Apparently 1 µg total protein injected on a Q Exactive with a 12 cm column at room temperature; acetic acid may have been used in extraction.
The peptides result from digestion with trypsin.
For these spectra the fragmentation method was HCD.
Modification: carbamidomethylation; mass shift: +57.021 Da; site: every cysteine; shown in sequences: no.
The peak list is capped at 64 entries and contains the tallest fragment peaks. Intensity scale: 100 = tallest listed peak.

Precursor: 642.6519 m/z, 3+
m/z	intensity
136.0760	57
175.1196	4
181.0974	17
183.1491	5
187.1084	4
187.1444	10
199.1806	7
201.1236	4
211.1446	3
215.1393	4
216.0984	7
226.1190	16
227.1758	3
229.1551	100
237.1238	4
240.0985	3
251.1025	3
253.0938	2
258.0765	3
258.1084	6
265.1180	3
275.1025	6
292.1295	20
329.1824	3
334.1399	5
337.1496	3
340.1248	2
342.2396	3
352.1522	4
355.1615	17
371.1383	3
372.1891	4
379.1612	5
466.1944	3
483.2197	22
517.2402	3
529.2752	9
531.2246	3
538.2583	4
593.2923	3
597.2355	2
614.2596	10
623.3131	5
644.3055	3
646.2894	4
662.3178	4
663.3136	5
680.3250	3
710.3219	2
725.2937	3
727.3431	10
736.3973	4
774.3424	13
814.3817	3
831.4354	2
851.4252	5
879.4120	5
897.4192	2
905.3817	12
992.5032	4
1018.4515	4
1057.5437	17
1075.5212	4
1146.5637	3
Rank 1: YQPQEQMLSTYSQLPL (99%)
Modifications: none | Formula: C86H132N20O28S | Intensity explained: 67% | Cleavages seen: 7 of 15 | Neutral mass: 1924.934 Da | Cleavage: one end was not made by the enzyme
What each peak is:
y2 229.1551
y3 342.2396
b2 292.1295
b4 517.2402
b5 646.2894
b6 774.3424
b7 905.3817
y2-H2O 211.1446
b2-NH3 275.1025
int(LS) 201.1236
int(SQ) 216.0984
int(QP) 226.1190
int(TY-CO) 237.1238
int(QE-H2O) 240.0985
int(YS) 251.1025
int(QE) 258.1084
int(TY) 265.1180
int(SQL) 329.1824
int(STY-H2O) 334.1399
int(PQE-H2O) 337.1496
int(STY) 352.1522
int(PQE) 355.1615
int(YSQ) 379.1612
int(QPQE) 483.2197
int(PQEQM) 614.2596
int(PQEQML) 727.3431
Imm-Y 136.0760